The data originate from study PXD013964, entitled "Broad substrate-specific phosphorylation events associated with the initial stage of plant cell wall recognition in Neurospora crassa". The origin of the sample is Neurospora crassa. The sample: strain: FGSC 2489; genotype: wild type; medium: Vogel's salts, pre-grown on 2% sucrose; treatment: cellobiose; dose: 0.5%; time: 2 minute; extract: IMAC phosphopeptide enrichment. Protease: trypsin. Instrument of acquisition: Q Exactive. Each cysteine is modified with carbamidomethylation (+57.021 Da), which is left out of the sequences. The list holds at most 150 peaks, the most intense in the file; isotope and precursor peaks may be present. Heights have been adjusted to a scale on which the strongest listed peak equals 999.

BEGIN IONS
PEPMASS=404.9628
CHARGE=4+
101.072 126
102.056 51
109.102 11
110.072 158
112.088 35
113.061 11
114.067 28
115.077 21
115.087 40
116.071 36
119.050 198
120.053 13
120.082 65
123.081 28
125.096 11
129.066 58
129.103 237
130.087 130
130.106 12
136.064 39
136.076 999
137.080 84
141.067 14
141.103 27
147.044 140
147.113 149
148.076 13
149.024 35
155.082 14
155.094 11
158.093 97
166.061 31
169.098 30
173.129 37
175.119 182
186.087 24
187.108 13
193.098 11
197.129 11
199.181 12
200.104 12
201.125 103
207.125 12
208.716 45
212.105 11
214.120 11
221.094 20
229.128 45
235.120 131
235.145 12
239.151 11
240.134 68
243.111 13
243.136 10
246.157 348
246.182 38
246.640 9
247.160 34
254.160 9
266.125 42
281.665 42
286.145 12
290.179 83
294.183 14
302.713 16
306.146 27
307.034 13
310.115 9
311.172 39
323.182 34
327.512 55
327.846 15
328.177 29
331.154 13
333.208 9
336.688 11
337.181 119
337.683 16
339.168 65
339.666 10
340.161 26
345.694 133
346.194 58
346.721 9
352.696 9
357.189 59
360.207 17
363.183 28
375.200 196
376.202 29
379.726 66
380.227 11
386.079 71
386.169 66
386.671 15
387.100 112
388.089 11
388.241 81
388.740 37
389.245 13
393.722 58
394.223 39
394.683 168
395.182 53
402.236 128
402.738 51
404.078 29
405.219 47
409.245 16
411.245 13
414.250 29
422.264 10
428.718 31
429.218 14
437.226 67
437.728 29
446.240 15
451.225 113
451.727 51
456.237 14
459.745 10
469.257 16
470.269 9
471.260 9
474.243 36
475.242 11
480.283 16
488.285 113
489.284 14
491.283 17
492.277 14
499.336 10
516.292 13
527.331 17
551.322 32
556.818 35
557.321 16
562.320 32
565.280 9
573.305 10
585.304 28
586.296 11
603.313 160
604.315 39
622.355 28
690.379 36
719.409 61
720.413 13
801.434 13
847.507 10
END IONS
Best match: KRHS[+79.9663]AQLIDLEAR (99%)
Molecular formula: C65H114N23O23P
Calculated monoisotopic mass: 1615.8196 Da
Share of listed intensity explained: 35%
Bonds covered: 8 of 12
Protein match: Involucrin repeat protein (NCU02793, V5IRA6)
Taxon: Neurospora crassa
Stretches of unproven order: K1-H3, S4-Q6
Assigned peaks: [(101.07, "imm. Q"), (102.06, "imm. E"), (110.07, "imm. H"), (112.09, "imm. R-NH3"), (158.09, "y1-NH3"), (175.12, "y1"), (229.13, "y2-NH3"), (246.16, "y2"), (247.16, "y2 M+1"), (281.67, "b5-H3PO4++"), (345.69, "b6-H3PO4++"), (346.19, "b6-H3PO4++ M+1"), (357.19, "y3-H2O"), (375.20, "y3"), (376.20, "y3 M+1"), (386.17, "b6-NH3++"), (386.67, "b6-NH3++ M+1"), (394.68, "b6++"), (395.18, "b6++ M+1"), (402.24, "b7-H3PO4++"), (402.74, "b7-H3PO4++ M+1"), (422.26, "b3"), (451.23, "b7++"), (451.73, "b7++ M+1"), (470.27, "y4-H2O"), (471.26, "y4-NH3"), (488.29, "y4"), (489.28, "y4 M+1"), (491.28, "b4-H3PO4"), (516.29, "b9-H3PO4++"), (562.32, "b5-H3PO4"), (565.28, "b9++"), (585.30, "y5-H2O"), (603.31, "y5"), (604.32, "y5 M+1"), (690.38, "b6-H3PO4")]